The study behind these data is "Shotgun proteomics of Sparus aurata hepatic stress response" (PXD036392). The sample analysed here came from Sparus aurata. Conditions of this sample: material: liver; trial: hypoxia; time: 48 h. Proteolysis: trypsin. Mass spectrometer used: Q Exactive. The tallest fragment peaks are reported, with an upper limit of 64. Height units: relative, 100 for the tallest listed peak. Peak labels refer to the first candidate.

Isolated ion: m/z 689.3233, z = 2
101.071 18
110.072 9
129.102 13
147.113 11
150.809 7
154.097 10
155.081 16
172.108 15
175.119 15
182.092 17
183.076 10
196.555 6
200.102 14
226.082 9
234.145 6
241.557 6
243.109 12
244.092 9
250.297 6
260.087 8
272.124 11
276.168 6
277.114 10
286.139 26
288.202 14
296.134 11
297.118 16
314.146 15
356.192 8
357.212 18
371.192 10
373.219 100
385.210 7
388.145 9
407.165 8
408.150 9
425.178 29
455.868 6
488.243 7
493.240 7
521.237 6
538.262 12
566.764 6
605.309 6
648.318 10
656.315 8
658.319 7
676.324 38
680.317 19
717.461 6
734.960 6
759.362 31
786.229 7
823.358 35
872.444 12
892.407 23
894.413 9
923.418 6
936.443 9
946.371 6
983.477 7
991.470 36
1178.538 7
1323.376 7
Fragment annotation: 175.119 y1 +R, 276.168 y2 +T, 373.219 y3 +P, 488.243 y4 +D, 676.324 y6 +ST, 823.358 y7 +M[Oxidation], 936.443 y8 +L, 1178.538 y10 +NQ, 200.102 b2 +QA, 314.146 b3 +N, 356.192 y3-NH3, 658.319 y6-H2O, 759.362 y7-CH4SO, 872.444 y8-CH4SO, 182.092 b2-H2O, 183.076 b2-NH3, 296.134 b3-H2O, 297.118 b3-NH3, 425.178 b4-NH3, 538.262 b5-NH3, 101.071 a1, 172.108 a2, 680.317 prec-H2O^2+, 243.109 internal NQ
Peptide candidates:
1) QANQLM[Oxidation]STDPTR	99%
Precursor error: -2.5 ppm
Bonds covered: 9 of 11
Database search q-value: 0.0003
Protein: Urocanate hydratase (UROC1, A0A671W113)
Location: 401-412